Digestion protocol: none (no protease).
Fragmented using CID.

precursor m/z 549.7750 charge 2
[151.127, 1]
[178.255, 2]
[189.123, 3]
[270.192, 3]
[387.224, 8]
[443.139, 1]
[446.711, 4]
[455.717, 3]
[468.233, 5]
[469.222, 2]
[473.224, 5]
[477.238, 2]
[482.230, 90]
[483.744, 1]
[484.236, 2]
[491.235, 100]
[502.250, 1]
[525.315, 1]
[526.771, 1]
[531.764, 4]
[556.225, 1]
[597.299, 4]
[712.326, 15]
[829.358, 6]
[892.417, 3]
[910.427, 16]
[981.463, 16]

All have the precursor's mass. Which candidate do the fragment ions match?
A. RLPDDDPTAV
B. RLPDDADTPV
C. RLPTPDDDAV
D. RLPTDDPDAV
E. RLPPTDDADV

RLPDDDPTAV, choice A. The b and y ions that match come to 11 for A, 6 for B, 7 for C, 7 for D and 4 for E.

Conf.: firm, 99%
Marked peaks:
| m/z | ion |
|---|---|
| 491.235 | b9^2+ |
| 482.230 | b9-H2O^2+ |
| 910.427 | b8 |
| 981.463 | b9 |
| 712.326 | b6 |
| 387.224 | y4 |
| 829.358 | y8 |
| 597.299 | b5 |
| 446.711 | b8-H2O^2+ |
| 455.717 | b8^2+ |
| 189.123 | y2 |
| 270.192 | b2 |
| 892.417 | b8-H2O |
| 484.236 | y5-H2O |
| 443.139 | PDDD internal |
| 502.250 | y5 |